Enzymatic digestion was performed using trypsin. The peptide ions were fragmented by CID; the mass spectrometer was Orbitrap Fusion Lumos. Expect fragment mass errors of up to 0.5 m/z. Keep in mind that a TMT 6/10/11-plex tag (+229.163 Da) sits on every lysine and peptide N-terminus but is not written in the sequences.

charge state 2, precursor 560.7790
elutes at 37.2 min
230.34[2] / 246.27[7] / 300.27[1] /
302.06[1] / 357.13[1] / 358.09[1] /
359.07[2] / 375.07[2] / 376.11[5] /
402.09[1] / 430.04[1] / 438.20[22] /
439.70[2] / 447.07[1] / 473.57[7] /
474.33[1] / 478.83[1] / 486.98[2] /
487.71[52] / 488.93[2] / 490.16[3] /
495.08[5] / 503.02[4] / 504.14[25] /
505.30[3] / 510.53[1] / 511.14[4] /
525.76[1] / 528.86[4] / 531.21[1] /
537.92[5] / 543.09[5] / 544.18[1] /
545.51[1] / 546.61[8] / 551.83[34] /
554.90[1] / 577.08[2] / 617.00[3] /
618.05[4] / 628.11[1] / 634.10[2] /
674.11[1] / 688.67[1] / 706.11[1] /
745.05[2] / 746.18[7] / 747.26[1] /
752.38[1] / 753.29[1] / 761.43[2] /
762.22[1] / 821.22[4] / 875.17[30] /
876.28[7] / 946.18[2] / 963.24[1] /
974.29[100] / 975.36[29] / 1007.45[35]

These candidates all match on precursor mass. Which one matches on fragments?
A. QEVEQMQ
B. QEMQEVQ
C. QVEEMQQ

QEMQEVQ (B).

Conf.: very strong
Peak annotations: 375.07 [y3] | 486.98 [b2] | 503.02 [y4] | 551.83 [prec-H2O^2] | 617.00 [y5-NH3] | 618.05 [b3] | 745.05 [y6-H2O] | 875.17 [b5] | 876.28 [b5 iso1] | 974.29 [b6] | 975.36 [b6 iso1]